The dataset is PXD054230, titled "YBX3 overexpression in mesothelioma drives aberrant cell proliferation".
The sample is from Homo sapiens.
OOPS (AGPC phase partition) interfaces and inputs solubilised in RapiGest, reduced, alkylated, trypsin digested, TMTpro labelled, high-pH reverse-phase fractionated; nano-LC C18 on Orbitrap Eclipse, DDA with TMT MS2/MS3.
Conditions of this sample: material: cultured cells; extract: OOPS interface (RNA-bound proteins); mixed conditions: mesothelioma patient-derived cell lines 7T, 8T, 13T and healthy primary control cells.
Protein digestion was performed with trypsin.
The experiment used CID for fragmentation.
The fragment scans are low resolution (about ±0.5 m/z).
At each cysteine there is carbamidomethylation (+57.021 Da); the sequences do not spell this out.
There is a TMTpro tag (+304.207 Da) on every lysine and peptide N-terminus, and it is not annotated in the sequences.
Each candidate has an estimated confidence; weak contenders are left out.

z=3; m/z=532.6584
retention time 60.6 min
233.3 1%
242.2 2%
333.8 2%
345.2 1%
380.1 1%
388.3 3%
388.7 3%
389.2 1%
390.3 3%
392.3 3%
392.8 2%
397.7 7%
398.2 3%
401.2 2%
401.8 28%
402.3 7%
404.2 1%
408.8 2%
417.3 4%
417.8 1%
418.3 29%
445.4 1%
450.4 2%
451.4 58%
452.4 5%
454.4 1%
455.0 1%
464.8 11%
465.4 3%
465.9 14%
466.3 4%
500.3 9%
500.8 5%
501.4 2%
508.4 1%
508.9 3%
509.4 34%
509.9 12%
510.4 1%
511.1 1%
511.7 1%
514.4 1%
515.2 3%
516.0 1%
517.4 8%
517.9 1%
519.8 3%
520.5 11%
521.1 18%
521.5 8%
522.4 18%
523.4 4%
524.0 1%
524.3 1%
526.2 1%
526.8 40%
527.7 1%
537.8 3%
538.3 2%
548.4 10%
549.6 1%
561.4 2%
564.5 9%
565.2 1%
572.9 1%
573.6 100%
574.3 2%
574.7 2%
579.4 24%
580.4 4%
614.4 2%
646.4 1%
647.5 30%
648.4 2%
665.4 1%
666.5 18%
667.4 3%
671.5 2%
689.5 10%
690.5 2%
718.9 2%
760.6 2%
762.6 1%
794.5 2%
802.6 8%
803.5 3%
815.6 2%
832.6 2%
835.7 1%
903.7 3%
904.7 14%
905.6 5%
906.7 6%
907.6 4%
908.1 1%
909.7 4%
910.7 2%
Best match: SPSLLQSGAK (0.99)
PTMs: only the fixed ones; Elemental formula: C58[13C]14H124N14[15N]4O21; Error: -0.4 ppm; Share of listed intensity explained: 60%; Cleavages seen: 7 of 9; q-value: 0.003; Neutral mass: 1594.953 Da; Residues whose order the peaks leave open: P2-L4
Peak assignments: y1 (451.4), y2 (522.4), y3 (579.4), y4 (666.5), y4^2+ (333.8), y5^2+ (397.7), b1 (392.3), b4 (689.5), b5 (802.6), b5^2+ (401.8), b6^2+ (465.9), b7^2+ (509.4), b9^2+ (573.6), b7-18^2+ (500.3), b9-18^2+ (564.5), a3 (548.4), precursor-18^3+ (526.8), y1 isotope (452.4), y2 isotope (523.4), y3 isotope (580.4), y4 isotope (667.4), b4 isotope (690.5), b5 isotope (803.5)